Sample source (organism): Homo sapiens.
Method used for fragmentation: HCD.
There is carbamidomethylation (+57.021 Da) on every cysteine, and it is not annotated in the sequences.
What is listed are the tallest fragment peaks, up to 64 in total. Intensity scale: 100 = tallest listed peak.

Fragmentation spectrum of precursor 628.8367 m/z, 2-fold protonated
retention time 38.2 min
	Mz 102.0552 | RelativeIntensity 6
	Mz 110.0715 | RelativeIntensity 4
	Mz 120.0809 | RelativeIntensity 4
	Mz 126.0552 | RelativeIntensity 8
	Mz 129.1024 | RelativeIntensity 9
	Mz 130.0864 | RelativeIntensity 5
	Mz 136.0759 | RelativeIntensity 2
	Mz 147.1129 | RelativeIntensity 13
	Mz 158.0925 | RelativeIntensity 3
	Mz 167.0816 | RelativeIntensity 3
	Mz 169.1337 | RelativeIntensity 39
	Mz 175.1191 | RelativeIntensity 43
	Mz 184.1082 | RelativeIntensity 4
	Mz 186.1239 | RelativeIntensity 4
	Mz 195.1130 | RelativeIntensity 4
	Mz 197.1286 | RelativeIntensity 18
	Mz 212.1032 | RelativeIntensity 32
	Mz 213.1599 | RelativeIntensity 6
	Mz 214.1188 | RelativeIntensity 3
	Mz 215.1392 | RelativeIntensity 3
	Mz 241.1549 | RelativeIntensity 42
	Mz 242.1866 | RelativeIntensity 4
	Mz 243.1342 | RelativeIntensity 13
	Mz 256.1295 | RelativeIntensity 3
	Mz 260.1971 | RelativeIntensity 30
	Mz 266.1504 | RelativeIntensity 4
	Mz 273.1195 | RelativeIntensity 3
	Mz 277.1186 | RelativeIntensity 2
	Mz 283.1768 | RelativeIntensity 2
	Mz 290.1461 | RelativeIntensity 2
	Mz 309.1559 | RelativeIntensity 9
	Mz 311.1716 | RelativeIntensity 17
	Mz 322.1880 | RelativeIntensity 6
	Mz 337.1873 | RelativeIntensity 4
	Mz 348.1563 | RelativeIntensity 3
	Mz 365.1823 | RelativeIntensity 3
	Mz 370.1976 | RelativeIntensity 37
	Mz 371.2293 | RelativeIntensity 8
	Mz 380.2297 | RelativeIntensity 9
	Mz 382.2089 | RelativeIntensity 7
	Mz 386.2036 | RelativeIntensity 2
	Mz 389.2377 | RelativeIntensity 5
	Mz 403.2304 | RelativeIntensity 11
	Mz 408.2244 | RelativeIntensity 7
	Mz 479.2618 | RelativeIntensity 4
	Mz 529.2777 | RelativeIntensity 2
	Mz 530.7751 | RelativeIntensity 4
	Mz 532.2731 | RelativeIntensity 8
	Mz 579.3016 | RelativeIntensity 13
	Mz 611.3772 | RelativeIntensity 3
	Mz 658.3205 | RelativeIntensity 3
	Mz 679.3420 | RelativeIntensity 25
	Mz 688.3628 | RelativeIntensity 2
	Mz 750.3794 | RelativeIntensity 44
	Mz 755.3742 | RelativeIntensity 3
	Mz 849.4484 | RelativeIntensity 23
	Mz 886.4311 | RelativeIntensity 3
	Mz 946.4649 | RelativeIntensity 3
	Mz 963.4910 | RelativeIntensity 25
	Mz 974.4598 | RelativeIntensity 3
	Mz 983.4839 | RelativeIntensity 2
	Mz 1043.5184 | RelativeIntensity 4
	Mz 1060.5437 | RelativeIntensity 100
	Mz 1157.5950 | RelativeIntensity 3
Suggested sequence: VPPNVAFELDR, very strong
Modified residues: none; Molecular formula: C57H89N15O17; Calculated mass: 1255.6561 Da; Intensity explained: 71%; Measured neutral mass: 1255.659 Da; Residues whose order the peaks leave open: none
Peak annotations:
	Mz 102.0552 | RelativeIntensity 6 | ion E immonium
	Mz 110.0715 | RelativeIntensity 4 | ion unknown
	Mz 120.0809 | RelativeIntensity 4 | ion F immonium
	Mz 126.0552 | RelativeIntensity 8 | ion unknown
	Mz 129.1024 | RelativeIntensity 9 | ion unknown
	Mz 130.0864 | RelativeIntensity 5 | ion unknown
	Mz 136.0759 | RelativeIntensity 2 | ion unknown
	Mz 147.1129 | RelativeIntensity 13 | ion unknown
	Mz 158.0925 | RelativeIntensity 3 | ion y1-NH3
	Mz 167.0816 | RelativeIntensity 3 | ion unknown
	Mz 169.1337 | RelativeIntensity 39 | ion a2
	Mz 175.1191 | RelativeIntensity 43 | ion y1
	Mz 184.1082 | RelativeIntensity 4 | ion PN-CO internal
	Mz 186.1239 | RelativeIntensity 4 | ion NV-CO internal
	Mz 195.1130 | RelativeIntensity 4 | ion PP internal
	Mz 197.1286 | RelativeIntensity 18 | ion b2
	Mz 212.1032 | RelativeIntensity 32 | ion PN internal
	Mz 213.1599 | RelativeIntensity 6 | ion unknown
	Mz 214.1188 | RelativeIntensity 3 | ion NV internal
	Mz 215.1392 | RelativeIntensity 3 | ion EL-CO internal
	Mz 241.1549 | RelativeIntensity 42 | ion unknown
	Mz 242.1866 | RelativeIntensity 4 | ion unknown
	Mz 243.1342 | RelativeIntensity 13 | ion EL internal
	Mz 256.1295 | RelativeIntensity 3 | ion unknown
	Mz 260.1971 | RelativeIntensity 30 | ion unknown
	Mz 266.1504 | RelativeIntensity 4 | ion unknown
	Mz 273.1195 | RelativeIntensity 3 | ion y2-NH3
	Mz 277.1186 | RelativeIntensity 2 | ion FE internal
	Mz 283.1768 | RelativeIntensity 2 | ion unknown
	Mz 290.1461 | RelativeIntensity 2 | ion y2
	Mz 309.1559 | RelativeIntensity 9 | ion PPN internal
	Mz 311.1716 | RelativeIntensity 17 | ion PNV internal
	Mz 322.1880 | RelativeIntensity 6 | ion unknown
	Mz 337.1873 | RelativeIntensity 4 | ion unknown
	Mz 348.1563 | RelativeIntensity 3 | ion AFE internal
	Mz 365.1823 | RelativeIntensity 3 | ion unknown
	Mz 370.1976 | RelativeIntensity 37 | ion unknown
	Mz 371.2293 | RelativeIntensity 8 | ion unknown
	Mz 380.2297 | RelativeIntensity 9 | ion a4
	Mz 382.2089 | RelativeIntensity 7 | ion PNVA internal
	Mz 386.2036 | RelativeIntensity 2 | ion y3-NH3
	Mz 389.2377 | RelativeIntensity 5 | ion unknown
	Mz 403.2304 | RelativeIntensity 11 | ion y3
	Mz 408.2244 | RelativeIntensity 7 | ion b4
	Mz 479.2618 | RelativeIntensity 4 | ion PPNVA internal
	Mz 529.2777 | RelativeIntensity 2 | ion PNVAF internal
	Mz 530.7751 | RelativeIntensity 4 | ion y9++
	Mz 532.2731 | RelativeIntensity 8 | ion y4
	Mz 579.3016 | RelativeIntensity 13 | ion y10++
	Mz 611.3772 | RelativeIntensity 3 | ion unknown
	Mz 658.3205 | RelativeIntensity 3 | ion PNVAFE internal
	Mz 679.3420 | RelativeIntensity 25 | ion y5
	Mz 688.3628 | RelativeIntensity 2 | ion unknown
	Mz 750.3794 | RelativeIntensity 44 | ion y6
	Mz 755.3742 | RelativeIntensity 3 | ion unknown
	Mz 849.4484 | RelativeIntensity 23 | ion y7
	Mz 886.4311 | RelativeIntensity 3 | ion unknown
	Mz 946.4649 | RelativeIntensity 3 | ion y8-NH3
	Mz 963.4910 | RelativeIntensity 25 | ion y8
	Mz 974.4598 | RelativeIntensity 3 | ion unknown
	Mz 983.4839 | RelativeIntensity 2 | ion unknown
	Mz 1043.5184 | RelativeIntensity 4 | ion y9-NH3
	Mz 1060.5437 | RelativeIntensity 100 | ion y9
	Mz 1157.5950 | RelativeIntensity 3 | ion y10